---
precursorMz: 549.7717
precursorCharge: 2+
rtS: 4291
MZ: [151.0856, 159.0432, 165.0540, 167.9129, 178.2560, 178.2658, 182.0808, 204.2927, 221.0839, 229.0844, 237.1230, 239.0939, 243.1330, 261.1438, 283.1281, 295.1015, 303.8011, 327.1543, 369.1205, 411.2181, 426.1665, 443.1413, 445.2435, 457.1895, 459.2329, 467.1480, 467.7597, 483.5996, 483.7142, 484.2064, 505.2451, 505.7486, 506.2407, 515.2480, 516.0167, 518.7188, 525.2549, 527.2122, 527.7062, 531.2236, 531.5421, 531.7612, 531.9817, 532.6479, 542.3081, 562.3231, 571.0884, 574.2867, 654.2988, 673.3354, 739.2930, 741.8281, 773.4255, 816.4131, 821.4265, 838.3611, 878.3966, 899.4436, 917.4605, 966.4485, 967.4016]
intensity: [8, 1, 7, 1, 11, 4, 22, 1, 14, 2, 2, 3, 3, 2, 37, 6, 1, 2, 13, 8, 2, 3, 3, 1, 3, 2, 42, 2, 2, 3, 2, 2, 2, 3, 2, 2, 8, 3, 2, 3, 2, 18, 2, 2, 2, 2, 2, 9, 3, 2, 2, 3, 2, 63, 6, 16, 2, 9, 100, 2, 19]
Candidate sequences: {"APLYEEITY": 0.99}
Modifications: none; Monoisotopic mass: 1097.5281 Da; Intensity explained: 52%; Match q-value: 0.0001; Source protein: E3 ubiquitin-protein ligase MGRN1 (MGRN1, O60291); Taxon: Homo sapiens; Neutral mass: 1097.529 Da
Fragment assignments:
| m/z | ion |
|---|---|
| 182.0808 | y1 +Y |
| 283.1281 | y2 +T |
| 525.2549 | y4 +EI |
| 654.2988 | y5 +E |
| 445.2435 | b4 |
| 574.2867 | b5 +E |
| 816.4131 | b7 +EI |
| 917.4605 | b8 +T |
| 151.0856 | b2-H2O |
| 899.4436 | b8-H2O |
| 243.1330 | int(EI) |
Probably co-isolated: FYDPDTVEL, 2+, precursor 549.75. Ions: y2 261.1438, b3 426.1665, y6 673.3354, b6 739.2930, b7 838.3611, b8 967.4016

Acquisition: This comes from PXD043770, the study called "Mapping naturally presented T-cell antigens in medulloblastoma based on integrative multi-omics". Material from Homo sapiens was analysed. Protease: none. The fragmentation method was CID, and the measurements were made on Orbitrap Fusion Lumos.